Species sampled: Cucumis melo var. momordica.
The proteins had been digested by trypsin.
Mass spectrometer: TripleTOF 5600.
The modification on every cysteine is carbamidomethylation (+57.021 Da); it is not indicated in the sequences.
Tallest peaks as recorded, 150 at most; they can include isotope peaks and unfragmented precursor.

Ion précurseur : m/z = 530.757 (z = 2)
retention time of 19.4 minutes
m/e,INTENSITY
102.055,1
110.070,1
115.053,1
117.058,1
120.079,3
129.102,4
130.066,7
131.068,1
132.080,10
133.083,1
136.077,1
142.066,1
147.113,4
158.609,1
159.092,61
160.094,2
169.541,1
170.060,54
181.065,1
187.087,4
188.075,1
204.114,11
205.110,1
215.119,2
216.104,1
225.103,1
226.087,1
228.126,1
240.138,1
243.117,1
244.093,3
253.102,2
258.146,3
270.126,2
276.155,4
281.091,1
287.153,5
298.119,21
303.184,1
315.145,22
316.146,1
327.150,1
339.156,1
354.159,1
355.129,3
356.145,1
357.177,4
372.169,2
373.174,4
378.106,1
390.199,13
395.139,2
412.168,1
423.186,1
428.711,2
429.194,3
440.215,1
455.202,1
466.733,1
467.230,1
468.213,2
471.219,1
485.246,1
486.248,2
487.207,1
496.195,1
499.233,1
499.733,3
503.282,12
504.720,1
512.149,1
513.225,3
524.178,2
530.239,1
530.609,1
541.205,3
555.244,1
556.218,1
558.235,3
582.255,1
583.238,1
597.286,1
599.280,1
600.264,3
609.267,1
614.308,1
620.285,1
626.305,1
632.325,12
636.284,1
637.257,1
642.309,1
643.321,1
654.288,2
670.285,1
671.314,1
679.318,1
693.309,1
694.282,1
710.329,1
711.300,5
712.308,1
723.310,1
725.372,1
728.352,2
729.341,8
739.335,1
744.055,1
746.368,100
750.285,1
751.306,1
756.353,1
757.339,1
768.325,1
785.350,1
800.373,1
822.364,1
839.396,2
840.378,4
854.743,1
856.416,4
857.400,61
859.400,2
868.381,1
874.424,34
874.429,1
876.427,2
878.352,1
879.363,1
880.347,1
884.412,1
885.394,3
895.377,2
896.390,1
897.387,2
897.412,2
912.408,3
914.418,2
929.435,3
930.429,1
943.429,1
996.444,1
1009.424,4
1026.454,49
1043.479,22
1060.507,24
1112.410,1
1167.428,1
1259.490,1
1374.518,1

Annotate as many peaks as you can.
- y1, 147.113
- y2, 276.155
- y3, 390.199
- y4, 503.282
- y5, 632.325
- y6, 746.368
- y7, 874.424
- b2, 315.145
- b4, 558.235
- b5, 671.314
- b6, 785.350
- y1-H2O, 129.102
- y2-H2O, 258.146
- y3-NH3, 373.174
- y6-H2O, 728.352
- y6-NH3, 729.341
- y7-H2O, 856.416
- y7-NH3, 857.400
- y7-H2O^2, 428.711
- b2-NH3, 298.119
- b4-NH3, 541.205
- b5-NH3, 654.288
- b6-NH3, 768.325
- a2, 287.153
- a4, 530.239
- a5, 643.321
- parent, 1060.507
- int(NE), 244.093
- int(NEL), 357.177
- int(NELN), 471.219
- immonium E, 102.055
- immonium W, 159.092
- immonium W iso1, 160.094
- b2 iso1, 316.146

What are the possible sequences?
WQNELNEK (99%)

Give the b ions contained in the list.
b2, b4, b5 and b6.

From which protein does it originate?
mannosyl-glycoprotein endo-beta-N-acetylglucosaminidase (E5676_scaffold529G00270, A0A5A7SX49), residues 225 to 232 (not unique: other genes encoding it, 1).

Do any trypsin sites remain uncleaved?
Count: 0.